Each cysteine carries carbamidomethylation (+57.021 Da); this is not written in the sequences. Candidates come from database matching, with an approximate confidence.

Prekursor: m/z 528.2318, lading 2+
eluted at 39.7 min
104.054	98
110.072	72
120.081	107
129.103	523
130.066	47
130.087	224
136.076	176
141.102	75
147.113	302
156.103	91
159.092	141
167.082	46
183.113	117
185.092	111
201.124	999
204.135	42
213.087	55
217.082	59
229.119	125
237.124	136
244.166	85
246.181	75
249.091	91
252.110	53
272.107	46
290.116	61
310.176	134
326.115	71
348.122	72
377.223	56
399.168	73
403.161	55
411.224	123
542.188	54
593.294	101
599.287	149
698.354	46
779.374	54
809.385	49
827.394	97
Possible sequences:
1) M(ox)EWTDMVK (confidence 99%)
Mods: oxidation on M1
Elemental formula: C45H70N10O15S2
Mass error: +2.5 ppm
Matched intensity: 38%
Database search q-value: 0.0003
Protein match: Chaperonin GroEL (groEL, S5ZQ70)
Neutral mass: 1054.449 Da
Stretches of unproven order: M1-E2, T4-D5
Labelled peaks: 129.103: y1-H2O, 147.113: y1, 130.087: y1-NH3, 159.092: imm. W, 593.294: y5, 104.054: imm. M, 249.091: a2, 246.181: y2, 399.168: b3-CH4SO, 348.122: internal-TDM, 377.223: y3, 403.161: internal-WTD, 213.087: b2-CH4SO, 779.374: y6
Likely interfering peptide: DIEVGMTYK/2 at m/z 528.26, with 229.119: b2, 310.176: y2, 411.224: y3, 599.287: y5, 698.354: y6, 827.394: y7

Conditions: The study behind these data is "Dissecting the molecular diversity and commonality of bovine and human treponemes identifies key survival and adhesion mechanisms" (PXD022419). Recorded for this sample: organism: Treponema pedis; material: cell pellet. Enzyme used for proteolysis: trypsin. Acquired on Q Exactive.